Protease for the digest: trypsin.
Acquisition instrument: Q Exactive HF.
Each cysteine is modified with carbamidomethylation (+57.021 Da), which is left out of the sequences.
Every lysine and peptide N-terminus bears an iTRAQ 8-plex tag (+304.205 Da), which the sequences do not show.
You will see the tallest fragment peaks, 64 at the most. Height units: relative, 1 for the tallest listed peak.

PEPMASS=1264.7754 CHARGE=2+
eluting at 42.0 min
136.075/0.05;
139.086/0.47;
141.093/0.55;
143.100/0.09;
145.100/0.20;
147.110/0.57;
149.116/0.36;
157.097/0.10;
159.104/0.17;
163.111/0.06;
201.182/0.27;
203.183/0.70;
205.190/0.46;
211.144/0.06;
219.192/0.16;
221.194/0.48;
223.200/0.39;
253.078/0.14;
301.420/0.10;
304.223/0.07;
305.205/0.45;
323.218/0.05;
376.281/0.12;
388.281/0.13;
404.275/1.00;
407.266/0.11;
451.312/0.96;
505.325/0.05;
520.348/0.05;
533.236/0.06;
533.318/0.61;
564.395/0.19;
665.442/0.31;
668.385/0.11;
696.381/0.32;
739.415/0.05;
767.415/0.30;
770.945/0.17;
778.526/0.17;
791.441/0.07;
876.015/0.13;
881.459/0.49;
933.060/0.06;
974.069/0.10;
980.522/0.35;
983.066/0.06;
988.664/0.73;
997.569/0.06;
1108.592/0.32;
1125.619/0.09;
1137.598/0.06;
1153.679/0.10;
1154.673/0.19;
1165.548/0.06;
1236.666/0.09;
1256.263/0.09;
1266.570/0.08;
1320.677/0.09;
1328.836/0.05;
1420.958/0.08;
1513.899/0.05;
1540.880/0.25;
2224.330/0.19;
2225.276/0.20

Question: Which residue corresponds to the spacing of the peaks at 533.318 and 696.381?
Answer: The gap equals 163.063 and corresponds to tyrosine (Y), which has a residue mass of 163.063.

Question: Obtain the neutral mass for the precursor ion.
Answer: The neutral mass is 2527.536 Da, from (m/z − 1.00728) × 2.

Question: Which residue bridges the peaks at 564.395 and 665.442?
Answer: The step is 101.047; threonine (T) has residue mass 101.048 and matches it.

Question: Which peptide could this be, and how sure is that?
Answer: VEYANVQKPILTIK
Chance of being right: 99%

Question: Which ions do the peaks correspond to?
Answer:
404.28  b1
451.31  y1
988.66  y6
533.32  b2
881.46  b5
980.52  b6
696.38  b3
1108.59  b7
665.44  y3
767.42  b4
1540.88  b8
564.40  y2
770.95  b8²⁺
778.53  y4
876.02  b10²⁺
376.28  a1
668.39  a3
974.07  b12-H2O²⁺
1256.26  prec-NH3²⁺
1420.96  y7
211.14  int(PI)
983.07  b12²⁺
505.33  a2
136.08  immonium Y

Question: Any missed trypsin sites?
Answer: No site was missed.

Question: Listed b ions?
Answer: b1, b2, b3, b4, b5, b6, b7, b8, b10 and b12.

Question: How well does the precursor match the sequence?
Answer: From the calculated m/z, 1264.7826, an error of -5.7 ppm follows.